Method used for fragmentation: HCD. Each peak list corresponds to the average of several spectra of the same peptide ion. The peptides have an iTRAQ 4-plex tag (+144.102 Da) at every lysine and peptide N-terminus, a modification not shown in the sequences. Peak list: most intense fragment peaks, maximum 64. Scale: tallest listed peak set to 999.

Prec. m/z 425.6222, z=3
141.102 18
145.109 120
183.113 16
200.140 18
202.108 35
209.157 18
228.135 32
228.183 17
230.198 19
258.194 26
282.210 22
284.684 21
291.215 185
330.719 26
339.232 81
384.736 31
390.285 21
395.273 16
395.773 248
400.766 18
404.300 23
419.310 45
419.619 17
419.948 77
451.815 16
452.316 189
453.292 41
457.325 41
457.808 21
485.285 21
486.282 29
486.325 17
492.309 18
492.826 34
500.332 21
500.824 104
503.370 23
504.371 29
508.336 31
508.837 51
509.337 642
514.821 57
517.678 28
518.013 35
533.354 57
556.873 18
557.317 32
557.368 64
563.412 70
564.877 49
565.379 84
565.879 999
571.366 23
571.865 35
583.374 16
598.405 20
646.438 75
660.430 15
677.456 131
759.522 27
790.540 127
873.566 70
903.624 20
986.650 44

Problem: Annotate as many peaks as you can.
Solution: {"y1 +K": 291.215, "y2 +K": 563.412, "y2^2+": 282.210, "y3 +N": 677.456, "y3^2+": 339.232, "y4 +L": 790.540, "y4^2+": 395.773, "y5 +L": 903.624, "y5^2+": 452.316, "y6^2+ +N": 509.337, "b1 +I": 258.194, "b4 +NLL": 598.405, "b6^2+ +NK": 492.826, "y3-NH3": 660.430, "y3-NH3^2+": 330.719, "y6-NH3^2+": 500.824, "a1": 230.198, "a3": 457.325, "precursor-H2O^3+": 419.619, "precursor-NH3^3+": 419.948, "int NL-CO": 200.140, "int NL": 228.135, "int LNK": 500.332, "tag ion": 145.109}

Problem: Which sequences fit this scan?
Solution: INLLNKK
Match confidence: near certain

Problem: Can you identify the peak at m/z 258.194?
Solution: The ion b1 accounts for m/z 258.194: the first residue (I), charge 1+.

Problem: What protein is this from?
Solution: Uncharacterized membrane protein (PF07_0086, Q8IBP1), residues 2494 to 2500.

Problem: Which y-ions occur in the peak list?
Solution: y1, y2, y3, y4, y5 and y6.

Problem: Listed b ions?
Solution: b1, b4 and b6.